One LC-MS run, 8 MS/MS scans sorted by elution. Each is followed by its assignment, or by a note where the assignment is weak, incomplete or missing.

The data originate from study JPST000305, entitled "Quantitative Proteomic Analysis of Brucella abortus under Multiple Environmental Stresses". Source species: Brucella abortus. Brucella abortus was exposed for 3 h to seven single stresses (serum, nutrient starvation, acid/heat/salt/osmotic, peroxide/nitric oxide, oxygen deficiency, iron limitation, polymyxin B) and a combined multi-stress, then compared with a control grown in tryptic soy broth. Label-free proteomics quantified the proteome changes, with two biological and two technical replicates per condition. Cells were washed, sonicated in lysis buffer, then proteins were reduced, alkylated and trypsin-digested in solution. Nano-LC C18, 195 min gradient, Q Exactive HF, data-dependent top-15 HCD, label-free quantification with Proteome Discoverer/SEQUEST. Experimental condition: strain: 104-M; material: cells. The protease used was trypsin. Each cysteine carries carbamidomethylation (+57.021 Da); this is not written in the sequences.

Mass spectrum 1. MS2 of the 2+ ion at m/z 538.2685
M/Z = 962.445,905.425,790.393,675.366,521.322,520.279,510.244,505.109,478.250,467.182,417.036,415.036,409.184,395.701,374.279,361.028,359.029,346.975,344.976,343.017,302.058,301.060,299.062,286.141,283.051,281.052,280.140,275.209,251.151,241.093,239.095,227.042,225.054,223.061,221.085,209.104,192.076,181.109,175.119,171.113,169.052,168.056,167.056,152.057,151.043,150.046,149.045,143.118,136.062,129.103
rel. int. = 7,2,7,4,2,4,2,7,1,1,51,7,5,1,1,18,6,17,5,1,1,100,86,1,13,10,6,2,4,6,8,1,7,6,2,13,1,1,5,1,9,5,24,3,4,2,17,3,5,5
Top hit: LGDN[Deamidated]ADDVKK
Est. probability: 0.90
Lower-ranked matches: none
Elemental formula: C44H74N12O19
Error: +2.9 ppm
Identified fragments: y2 at 275.21 | y3 at 374.28 | y6 at 675.37 | y7 at 790.39 | y7^2 at 395.70 | y8 at 905.43 | y9 at 962.45 | b2 at 171.11 | b3 at 286.14 | y1-18 at 129.10 | a2 at 143.12

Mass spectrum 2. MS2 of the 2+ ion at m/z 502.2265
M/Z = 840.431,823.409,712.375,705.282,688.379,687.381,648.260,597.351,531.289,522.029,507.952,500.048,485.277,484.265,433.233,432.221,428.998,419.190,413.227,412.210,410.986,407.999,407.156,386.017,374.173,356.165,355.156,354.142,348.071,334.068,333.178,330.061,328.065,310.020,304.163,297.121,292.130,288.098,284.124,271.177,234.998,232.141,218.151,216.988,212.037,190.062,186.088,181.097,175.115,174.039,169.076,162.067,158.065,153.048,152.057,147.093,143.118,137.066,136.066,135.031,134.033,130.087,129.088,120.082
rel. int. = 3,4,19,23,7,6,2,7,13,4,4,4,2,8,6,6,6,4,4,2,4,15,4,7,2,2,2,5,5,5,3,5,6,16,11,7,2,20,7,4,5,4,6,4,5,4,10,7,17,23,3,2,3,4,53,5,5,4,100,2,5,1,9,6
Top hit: GAGLGGGN[Deamidated]DER
Est. probability: 0.65
Lower-ranked matches: anything else - 0.35
Identified fragments: y2 at 304.16 | y3 at 419.19 | y6 at 648.26 | y7 at 705.28 | b3 at 186.09

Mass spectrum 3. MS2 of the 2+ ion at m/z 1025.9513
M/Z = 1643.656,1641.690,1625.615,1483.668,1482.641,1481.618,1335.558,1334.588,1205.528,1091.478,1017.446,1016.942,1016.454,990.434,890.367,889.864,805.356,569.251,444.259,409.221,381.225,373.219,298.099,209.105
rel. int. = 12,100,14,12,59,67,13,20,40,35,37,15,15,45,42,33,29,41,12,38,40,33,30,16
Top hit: SLAHCFENTGQSCNAPTR isolated at M+1
Est. probability: 0.99
Lower-ranked matches: none
Elemental formula: C82H128N28O30S2
Identified fragments: y3 at 373.22 | y4 at 444.26 | y7 at 805.36 | y9 at 990.43 | y10 at 1091.48 | y11 at 1205.53 | y12 at 1334.59 | y13 at 1481.62 | y14 at 1641.69 | y15^2 at 889.86 | b4 at 409.22 | b5 at 569.25 | a4 at 381.23 | precursor-18^2 at 1016.45 | precursor-17^2 at 1016.94 | y15^2 iso1 at 890.37 | precursor-17^2 iso1 at 1017.45

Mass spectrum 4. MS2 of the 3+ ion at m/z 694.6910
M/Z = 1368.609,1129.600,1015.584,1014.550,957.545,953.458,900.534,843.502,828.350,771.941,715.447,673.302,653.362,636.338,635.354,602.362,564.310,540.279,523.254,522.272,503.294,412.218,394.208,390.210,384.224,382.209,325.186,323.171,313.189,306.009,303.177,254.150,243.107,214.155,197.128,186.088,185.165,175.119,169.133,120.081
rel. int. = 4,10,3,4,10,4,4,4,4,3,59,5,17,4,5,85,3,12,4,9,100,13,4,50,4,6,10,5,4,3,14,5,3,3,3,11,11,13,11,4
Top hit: ASGPVQIANDN[Deamidated]GGGQLVISGAR
Est. probability: 0.90
Lower-ranked matches: none
Elemental formula: C86H144N28O32
Error: +0.5 ppm
Identified fragments: y1 at 175.12 | y3 at 303.18 | y4 at 390.21 | y5 at 503.29 | y6 at 602.36 | y7 at 715.45 | y8 at 843.50 | y9 at 900.53 | y10 at 957.55 | y12 at 1129.60 | b5 at 412.22 | b6 at 540.28 | b7 at 653.36 | b10 at 953.46 | b5-18 at 394.21 | b6-18 at 522.27 | b6-17 at 523.25 | b7-18 at 635.35 | b7-17 at 636.34 | a5 at 384.22 | internal PV-28 at 169.13 | internal AN at 186.09 | internal PV at 197.13 | internal GGQ at 243.11 | internal GPV at 254.15 | internal QIA at 313.19 | internal PVQ at 325.19 | internal GPVQ at 382.21

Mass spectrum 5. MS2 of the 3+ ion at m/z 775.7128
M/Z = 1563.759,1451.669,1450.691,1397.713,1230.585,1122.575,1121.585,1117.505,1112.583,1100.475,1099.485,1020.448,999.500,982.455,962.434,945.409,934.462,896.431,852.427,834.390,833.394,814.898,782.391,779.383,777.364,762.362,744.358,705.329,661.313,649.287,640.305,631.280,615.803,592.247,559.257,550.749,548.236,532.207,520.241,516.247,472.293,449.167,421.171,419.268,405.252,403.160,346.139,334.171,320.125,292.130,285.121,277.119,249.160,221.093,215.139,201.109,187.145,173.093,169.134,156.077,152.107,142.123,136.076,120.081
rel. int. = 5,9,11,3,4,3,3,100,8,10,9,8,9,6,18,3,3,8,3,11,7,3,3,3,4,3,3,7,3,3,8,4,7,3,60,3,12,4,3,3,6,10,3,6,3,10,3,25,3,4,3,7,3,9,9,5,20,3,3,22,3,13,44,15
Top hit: EAYGIYACN[Deamidated]GILFNHESPLR
Est. probability: 0.90
Lower-ranked matches: none
Elemental formula: C104H153N27O32S
Error: +11.6 ppm
Identified fragments: y4 at 472.29 | y7 at 852.43 | y8 at 999.50 | y9 at 1112.58 | y12 at 1397.71 | y13^2 at 779.38 | y14^2 at 814.90 | y15^2 at 896.43 | b4 at 421.17 | y8-17 at 982.46 | b3-18 at 346.14 | b4-18 at 403.16 | b5-18 at 516.25 | a2 at 173.09 | internal AYG at 292.13 | imm(F) at 120.08 | imm(Y) at 136.08

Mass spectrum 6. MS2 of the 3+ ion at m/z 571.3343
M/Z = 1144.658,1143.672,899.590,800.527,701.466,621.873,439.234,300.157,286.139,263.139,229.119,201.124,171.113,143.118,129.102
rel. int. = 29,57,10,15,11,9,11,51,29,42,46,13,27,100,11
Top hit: GIDLAVN[Deamidated]EVVAELLKK
Est. probability: 0.90
Lower-ranked matches: none
Elemental formula: C77H134N18O25
Error: +2.5 ppm
Identified fragments: y6 at 701.47 | y7 at 800.53 | y8 at 899.59 | y10 at 1143.67 | y11^2 at 621.87 | b2 at 171.11 | b3 at 286.14 | y1-18 at 129.10 | a2 at 143.12 | internal ID-28 at 201.12 | internal ID at 229.12 | internal DLA at 300.16

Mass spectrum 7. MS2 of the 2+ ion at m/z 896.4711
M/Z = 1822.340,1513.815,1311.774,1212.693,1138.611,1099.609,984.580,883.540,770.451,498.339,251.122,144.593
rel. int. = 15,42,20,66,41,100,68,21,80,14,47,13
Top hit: MFN[Deamidated]SVLDTIGNTPLIR
Est. probability: 0.90
Lower-ranked matches: none
Elemental formula: C79H130N20O25S
Error: +2.2 ppm
Identified fragments: y4 at 498.34 | y7 at 770.45 | y8 at 883.54 | y9 at 984.58 | y10 at 1099.61 | y11 at 1212.69 | y12 at 1311.77 | y14 at 1513.82 | a2 at 251.12

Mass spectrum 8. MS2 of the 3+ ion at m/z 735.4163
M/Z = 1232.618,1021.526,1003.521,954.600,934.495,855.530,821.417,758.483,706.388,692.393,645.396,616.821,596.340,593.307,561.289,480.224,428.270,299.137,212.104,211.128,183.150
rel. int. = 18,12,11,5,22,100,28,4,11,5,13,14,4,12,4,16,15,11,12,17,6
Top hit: N[Deamidated]NIHILDLSQTVPLLNSALK
Est. probability: 0.70
Lower-ranked matches: NN[Deamidated]IHILDLSQTVPLLNSALK - 0.30
Localization is not certain.
Identified fragments for the first candidate: y6 at 645.40 | y7 at 758.48 | y8 at 855.53 | y8^2 at 428.27 | y9 at 954.60 | b4 at 480.22 | b5 at 593.31 | b6 at 706.39 | b7 at 821.42 | b8 at 934.50 | b9 at 1021.53 | b9-18 at 1003.52 | b11-18 at 1232.62 | b11-18^2 at 616.82 | internal PLLNSA at 596.34